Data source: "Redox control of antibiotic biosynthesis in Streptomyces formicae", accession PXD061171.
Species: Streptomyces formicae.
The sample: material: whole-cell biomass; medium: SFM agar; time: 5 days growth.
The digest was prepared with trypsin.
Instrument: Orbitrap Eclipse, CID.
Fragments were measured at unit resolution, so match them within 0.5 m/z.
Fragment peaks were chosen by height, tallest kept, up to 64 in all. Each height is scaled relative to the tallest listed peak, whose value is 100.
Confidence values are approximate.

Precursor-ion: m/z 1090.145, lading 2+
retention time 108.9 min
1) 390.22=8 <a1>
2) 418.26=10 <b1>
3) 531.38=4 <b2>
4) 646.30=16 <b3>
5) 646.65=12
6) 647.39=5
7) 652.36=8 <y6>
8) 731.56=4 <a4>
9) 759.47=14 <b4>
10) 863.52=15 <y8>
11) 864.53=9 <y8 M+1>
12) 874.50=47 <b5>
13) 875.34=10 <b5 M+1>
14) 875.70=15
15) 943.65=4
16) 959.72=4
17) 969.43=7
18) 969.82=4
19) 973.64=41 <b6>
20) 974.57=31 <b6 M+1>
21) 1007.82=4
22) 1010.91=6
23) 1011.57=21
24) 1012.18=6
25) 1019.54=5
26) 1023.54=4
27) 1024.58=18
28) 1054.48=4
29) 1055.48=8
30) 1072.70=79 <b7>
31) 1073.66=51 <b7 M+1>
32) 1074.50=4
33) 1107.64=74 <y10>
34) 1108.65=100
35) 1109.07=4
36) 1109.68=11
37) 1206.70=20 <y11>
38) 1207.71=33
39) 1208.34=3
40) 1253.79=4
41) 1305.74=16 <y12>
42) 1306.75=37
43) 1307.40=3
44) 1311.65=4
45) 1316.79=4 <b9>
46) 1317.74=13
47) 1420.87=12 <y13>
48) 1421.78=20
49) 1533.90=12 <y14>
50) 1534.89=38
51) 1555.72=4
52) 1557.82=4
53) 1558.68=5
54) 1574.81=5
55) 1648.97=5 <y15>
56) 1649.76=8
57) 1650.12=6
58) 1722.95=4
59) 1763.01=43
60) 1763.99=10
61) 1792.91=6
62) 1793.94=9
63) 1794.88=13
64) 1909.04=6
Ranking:
#1 [TMTpro]-ILDLDVVPFPNPIGLPR (99%)
Formula: C97[13C]7H168N22[15N]2O26 | Matched intensity: 48% | Bonds covered: 9 of 16 | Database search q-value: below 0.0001 | Organism: Streptomyces formicae | Neutral mass: 2178.275 Da | Order not fixed by the main ion series: P8-F9, P10-N11, P12-R17